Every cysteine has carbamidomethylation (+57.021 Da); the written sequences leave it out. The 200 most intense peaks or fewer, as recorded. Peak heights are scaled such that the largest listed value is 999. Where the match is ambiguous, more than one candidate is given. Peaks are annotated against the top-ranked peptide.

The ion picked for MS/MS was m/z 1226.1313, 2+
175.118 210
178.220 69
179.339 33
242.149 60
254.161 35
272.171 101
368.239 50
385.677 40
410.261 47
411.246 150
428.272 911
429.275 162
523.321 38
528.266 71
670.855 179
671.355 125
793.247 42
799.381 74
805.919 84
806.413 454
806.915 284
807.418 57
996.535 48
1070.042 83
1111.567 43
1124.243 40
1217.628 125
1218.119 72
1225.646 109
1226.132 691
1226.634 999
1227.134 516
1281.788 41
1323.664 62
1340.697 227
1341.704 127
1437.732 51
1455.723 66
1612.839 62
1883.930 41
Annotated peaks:
175.118  y1
242.149  b3
254.161  PR internal
410.261  y3-H2O
411.246  y3-NH3
428.272  y3
429.275  y3 iso1
523.321  b6
528.266  PLTTD internal
670.855  y13++
671.355  y13++ iso1
806.413  y16++
806.915  y16++ iso1
807.418  y16++ iso2
996.535  b11
1070.042  y21++
1111.567  b12
1217.628  precursor-NH3++
1218.119  precursor-NH3++ iso1
1226.132  precursor++
1226.634  precursor++ iso1
1227.134  precursor++ iso2
1340.697  y13
1341.704  y13 iso1
1455.723  y14
First choice: AGIAPLTTDGVN[+0.9840]ASAGGVQINDPRR [0.90]
Mods: deamidation on N12; Formula: C102H171N33O37; Intensity explained: 87%; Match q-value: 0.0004; From protein: RagB/SusD domain protein (Fjoh_4815, A5FAF6); Protein positions: 437-461; Order not shown by the fragments: A1-I3, P5-L6, T7-D9, G10-V11, A13-D22, P23-R24

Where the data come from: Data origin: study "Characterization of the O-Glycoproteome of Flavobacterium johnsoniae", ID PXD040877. Species sampled: Flavobacterium johnsoniae UW101. Recorded for this sample: strain: UW101; extract: SDS-PAGE gel bands, trypsin digest. Peptides were produced with trypsin as the protease. Data were collected on Orbitrap Fusion Lumos.